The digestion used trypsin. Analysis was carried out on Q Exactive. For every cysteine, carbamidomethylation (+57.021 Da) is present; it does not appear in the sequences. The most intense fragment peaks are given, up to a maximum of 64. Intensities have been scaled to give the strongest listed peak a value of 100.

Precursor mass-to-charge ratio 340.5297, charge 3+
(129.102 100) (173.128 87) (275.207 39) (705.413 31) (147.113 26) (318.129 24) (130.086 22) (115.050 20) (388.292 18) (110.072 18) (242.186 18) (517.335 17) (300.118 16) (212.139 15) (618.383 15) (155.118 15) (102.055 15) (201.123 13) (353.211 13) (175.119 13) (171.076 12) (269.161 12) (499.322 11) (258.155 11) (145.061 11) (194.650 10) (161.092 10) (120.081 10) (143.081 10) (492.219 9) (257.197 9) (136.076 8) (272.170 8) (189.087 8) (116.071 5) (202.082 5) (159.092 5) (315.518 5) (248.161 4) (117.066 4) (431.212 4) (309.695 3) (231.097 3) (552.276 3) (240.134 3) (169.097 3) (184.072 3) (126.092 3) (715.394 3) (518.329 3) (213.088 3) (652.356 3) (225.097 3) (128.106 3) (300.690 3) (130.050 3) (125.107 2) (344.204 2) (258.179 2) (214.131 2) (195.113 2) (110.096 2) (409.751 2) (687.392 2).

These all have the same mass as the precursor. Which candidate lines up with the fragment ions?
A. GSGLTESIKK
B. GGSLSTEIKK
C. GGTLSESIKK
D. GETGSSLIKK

The peptide is GGSLSTEIKK (B). The b and y ion matches total 9 for A, 12 for B, 5 for C and 4 for D.

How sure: secure, 99%
Labelled peaks:
102.055 E immonium
115.050 b2
129.102 y1-H2O
130.086 y1-NH3
147.113 y1
184.072 b3-H2O
194.650 y3++
202.082 b3
257.197 y2-H2O
258.179 y2-NH3
275.207 y2
300.118 STE-H2O internal
300.690 y5-H2O++
309.695 y5++
318.129 STE internal
344.204 y6-H2O++
353.211 y6++
388.292 y3
409.751 y7++
431.212 LSTE internal
499.322 y4-H2O
517.335 y4
618.383 y5
705.413 y6